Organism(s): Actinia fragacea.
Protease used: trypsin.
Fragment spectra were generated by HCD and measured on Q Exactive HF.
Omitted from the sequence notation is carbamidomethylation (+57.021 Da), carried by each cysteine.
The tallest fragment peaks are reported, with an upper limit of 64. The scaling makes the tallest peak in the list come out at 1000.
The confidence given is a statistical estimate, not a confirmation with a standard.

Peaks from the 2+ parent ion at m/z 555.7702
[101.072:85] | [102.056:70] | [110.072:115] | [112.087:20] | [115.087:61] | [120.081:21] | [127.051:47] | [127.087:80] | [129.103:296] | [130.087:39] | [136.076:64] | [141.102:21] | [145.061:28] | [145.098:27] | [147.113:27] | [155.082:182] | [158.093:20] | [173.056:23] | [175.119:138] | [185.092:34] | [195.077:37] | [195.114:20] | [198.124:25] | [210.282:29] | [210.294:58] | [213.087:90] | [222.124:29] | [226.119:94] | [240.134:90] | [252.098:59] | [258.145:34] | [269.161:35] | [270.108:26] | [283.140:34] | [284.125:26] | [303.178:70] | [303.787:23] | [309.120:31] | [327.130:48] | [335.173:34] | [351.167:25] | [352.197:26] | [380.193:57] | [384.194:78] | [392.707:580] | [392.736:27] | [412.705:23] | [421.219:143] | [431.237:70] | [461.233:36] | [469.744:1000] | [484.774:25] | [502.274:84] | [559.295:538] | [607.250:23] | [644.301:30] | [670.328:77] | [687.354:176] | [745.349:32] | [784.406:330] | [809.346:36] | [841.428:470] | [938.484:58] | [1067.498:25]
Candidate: GDPGPQGAQGAR (secure)
Chemical formula: C44H71N17O17; Precursor mass error: +4.0 ppm; Cleavages seen: 9 of 11; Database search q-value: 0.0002; From protein: Collagen alpha-1(I) chain-like (LOC116308258, A0A6P8J9T5); Position in protein: 1123-1134; Order not fixed by the main ion series: G1-D2, G10-A11
Annotation: 175.119 (y1) | 303.178 (y3) | 431.237 (y4) | 502.274 (y5) | 559.295 (y6) | 687.354 (y7) | 784.406 (y8) | 392.707 (y8^2+) | 841.428 (y9) | 421.219 (y9^2+) | 938.484 (y10) | 469.744 (y10^2+) | 173.056 (b2) | 270.108 (b3) | 327.130 (b4) | 158.093 (y1-NH3) | 670.328 (y7-NH3) | 384.194 (y8-NH3^2+) | 412.705 (y9-NH3^2+) | 461.233 (y10-NH3^2+) | 252.098 (b3-H2O) | 309.120 (b4-H2O) | 145.061 (a2) | 127.087 (internal-PG-CO) | 155.082 (internal-PG) | 185.092 (internal-DP-CO) | 198.124 (internal-PQ-CO) | 213.087 (internal-DP) | 226.119 (internal-PQ) | 283.140 (internal-GPQ) | 380.193 (internal-PGPQ) | 101.072 (imm(Q)) | 112.087 (imm(R-NH3))